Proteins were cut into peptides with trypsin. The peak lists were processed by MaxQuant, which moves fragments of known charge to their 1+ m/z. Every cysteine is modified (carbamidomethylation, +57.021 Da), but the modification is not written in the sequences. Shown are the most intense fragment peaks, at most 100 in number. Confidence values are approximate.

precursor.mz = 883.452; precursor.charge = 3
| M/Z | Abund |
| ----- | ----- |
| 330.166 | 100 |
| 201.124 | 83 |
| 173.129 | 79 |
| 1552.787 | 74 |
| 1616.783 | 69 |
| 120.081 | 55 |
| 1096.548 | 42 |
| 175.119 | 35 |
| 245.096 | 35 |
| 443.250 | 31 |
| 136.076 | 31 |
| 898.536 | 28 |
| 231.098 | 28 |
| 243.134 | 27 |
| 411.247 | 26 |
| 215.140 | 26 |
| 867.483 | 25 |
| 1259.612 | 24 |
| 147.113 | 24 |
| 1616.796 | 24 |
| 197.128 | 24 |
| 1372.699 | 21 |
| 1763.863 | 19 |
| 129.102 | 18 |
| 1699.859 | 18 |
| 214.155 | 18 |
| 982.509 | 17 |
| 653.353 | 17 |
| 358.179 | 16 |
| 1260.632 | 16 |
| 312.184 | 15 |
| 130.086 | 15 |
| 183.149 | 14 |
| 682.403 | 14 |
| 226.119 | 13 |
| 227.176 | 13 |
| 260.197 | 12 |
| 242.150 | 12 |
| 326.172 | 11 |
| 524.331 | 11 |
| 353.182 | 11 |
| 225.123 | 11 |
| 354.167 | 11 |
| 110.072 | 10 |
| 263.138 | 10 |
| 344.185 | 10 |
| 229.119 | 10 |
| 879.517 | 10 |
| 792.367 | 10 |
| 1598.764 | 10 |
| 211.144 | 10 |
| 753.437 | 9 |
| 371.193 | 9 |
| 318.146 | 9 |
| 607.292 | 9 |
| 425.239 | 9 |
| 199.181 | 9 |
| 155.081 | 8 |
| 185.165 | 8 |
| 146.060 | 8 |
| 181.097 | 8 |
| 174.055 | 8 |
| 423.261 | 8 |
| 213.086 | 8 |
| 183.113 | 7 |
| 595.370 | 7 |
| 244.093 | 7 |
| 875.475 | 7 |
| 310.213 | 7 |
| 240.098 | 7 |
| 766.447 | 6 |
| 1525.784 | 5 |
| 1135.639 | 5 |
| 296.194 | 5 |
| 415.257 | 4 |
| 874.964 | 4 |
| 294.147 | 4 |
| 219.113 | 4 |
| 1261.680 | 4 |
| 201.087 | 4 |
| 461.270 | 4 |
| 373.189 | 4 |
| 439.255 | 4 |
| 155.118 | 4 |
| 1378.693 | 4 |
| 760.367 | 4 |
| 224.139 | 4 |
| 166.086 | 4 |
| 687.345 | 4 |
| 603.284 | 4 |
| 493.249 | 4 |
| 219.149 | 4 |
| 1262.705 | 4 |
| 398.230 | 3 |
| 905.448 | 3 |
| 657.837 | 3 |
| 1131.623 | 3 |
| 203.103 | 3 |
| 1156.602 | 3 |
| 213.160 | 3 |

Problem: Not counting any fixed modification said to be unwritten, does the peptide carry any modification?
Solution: Yes. What should be reported: oxidation on M11.

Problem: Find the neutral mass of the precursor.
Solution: Evaluating 3 × (m/z − 1.00728) gives 2647.334 Da.

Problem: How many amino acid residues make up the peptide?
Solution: 23 residues in total.

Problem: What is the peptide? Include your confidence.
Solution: SLELLTEVFPM(+15.99)LYNDNASAIVHR
Estimated confidence: secure, 99%

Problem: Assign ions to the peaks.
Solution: 175.119 y1, 411.247 y3, 524.331 y4, 595.370 y5, 682.403 y6, 753.437 y7, 867.483 y8, 982.509 y9, 1096.548 y10, 1259.612 y11, 1372.699 y12, 760.367 y13 2+, 1616.783 y14, 1763.863 y15, 201.124 b2, 330.166 b3, 443.250 b4, 1552.787 b13, 1598.764 y14-H2O, 1699.859 y15-CH4SO, 183.113 b2-H2O, 425.239 b4-H2O, 173.129 a2, 415.257 a4, 185.165 internal IV-CO, 197.128 internal LT-H2O, 199.181 internal LL-CO, 203.103 internal TE-CO, 213.086 internal TE-H2O, 213.160 internal IV, 215.140 internal LT, 225.123 internal LE-H2O, 227.176 internal LL, 229.119 internal EV, 231.098 internal TE, 243.134 internal LE, 245.096 internal PM(+15.99), 358.179 internal PM(+15.99)L, 110.072 H immonium, 120.081 F immonium, 136.076 Y immonium

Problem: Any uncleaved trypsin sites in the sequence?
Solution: No, none.

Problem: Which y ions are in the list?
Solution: y1, y3, y4, y5, y6, y7, y8, y9, y10, y11, y12, y13, y14 and y15.

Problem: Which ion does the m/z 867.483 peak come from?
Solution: At m/z 867.483 the ion is y8, which denotes the last 8 residues (NASAIVHR), charge 1+.

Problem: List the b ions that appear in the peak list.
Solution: b2, b3, b4 and b13.